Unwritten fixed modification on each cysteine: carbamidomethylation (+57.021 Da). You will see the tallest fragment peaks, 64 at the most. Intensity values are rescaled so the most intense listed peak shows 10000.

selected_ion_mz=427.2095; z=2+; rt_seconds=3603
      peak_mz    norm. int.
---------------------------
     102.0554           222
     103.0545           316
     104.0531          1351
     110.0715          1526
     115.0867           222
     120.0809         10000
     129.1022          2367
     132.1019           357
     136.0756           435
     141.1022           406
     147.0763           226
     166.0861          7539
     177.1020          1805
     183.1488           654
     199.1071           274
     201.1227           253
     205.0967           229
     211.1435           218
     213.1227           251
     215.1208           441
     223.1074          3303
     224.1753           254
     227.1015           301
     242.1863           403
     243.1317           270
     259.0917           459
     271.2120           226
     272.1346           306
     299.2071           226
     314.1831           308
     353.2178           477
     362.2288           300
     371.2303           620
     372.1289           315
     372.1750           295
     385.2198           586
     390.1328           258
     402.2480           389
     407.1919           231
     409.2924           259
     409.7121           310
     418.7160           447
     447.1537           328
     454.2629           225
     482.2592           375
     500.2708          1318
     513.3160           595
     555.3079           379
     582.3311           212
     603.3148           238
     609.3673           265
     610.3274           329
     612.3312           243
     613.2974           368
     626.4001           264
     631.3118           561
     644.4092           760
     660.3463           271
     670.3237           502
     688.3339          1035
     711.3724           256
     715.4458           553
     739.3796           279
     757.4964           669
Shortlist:
* KLEEMGF (confidence 99%)
Modifications: none
Molecular formula: C38H60N8O12S
Mass error: -0.8 ppm
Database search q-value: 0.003
Peptide ends: one end was not made by the enzyme
Residues the ladder does not order: K1-L2
Ion assignments: y1 at 166.0861, y2 at 223.1074, b2 at 242.1863, b3 at 371.2303, b4 at 500.2708, b5 at 631.3118, b6 at 688.3339, y2-H2O at 205.0967, b2-H2O at 224.1753, b3-H2O at 353.2178, b4-H2O at 482.2592, b5-H2O at 613.2974, b6-H2O at 670.3237, a5 at 603.3148, int LE at 243.1317, int EE at 259.0917, int LEE at 372.1750, int EEM at 390.1328, int EEMG at 447.1537, imm E at 102.0554, imm M at 104.0531, imm F at 120.0809

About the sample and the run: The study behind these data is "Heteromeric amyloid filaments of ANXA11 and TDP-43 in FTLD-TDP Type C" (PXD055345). Source species: Homo sapiens. The proteins were cleaved with chymotrypsin. Which instrument and fragmentation? Q Exactive Plus and HCD.